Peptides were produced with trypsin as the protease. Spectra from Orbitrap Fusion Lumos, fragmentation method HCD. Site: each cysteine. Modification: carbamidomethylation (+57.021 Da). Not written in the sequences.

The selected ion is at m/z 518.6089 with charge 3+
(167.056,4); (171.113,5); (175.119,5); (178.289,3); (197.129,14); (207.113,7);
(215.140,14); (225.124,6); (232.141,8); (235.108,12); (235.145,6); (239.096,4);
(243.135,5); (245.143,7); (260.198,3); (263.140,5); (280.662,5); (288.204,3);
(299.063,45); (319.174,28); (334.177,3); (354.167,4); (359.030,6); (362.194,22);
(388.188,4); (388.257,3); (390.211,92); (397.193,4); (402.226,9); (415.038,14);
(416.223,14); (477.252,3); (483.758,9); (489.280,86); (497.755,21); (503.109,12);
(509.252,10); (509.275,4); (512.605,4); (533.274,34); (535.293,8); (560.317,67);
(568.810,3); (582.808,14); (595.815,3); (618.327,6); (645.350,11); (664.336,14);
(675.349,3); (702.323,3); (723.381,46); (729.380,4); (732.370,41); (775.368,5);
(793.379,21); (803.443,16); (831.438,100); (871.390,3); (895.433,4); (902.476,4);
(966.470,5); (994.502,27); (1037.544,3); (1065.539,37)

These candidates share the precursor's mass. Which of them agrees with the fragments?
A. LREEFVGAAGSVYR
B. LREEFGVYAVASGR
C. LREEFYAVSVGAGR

Choose B, LREEFGVYAVASGR. Matched b and y fragment ions: 7 for A, 20 for B and 3 for C.

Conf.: 0.99
Ions assigned: 171.11 (AV internal), 175.12 (y1), 207.11 (YA-28 internal), 232.14 (y2), 235.11 (YA internal), 235.15 (VY-28 internal), 245.14 (y5^2), 263.14 (VY internal), 280.66 (y6^2), 319.17 (y3), 334.18 (VYA internal), 362.19 (y7^2), 390.21 (y4), 416.22 (b7^2), 489.28 (y5), 497.76 (b8^2), 512.61 (parent-18^3), 533.27 (b9^2), 560.32 (y6), 582.81 (b10^2), 618.33 (b11^2), 675.35 (b5), 723.38 (y7), 732.37 (b6), 803.44 (a7), 831.44 (b7), 994.50 (b8), 1037.54 (a9), 1065.54 (b9)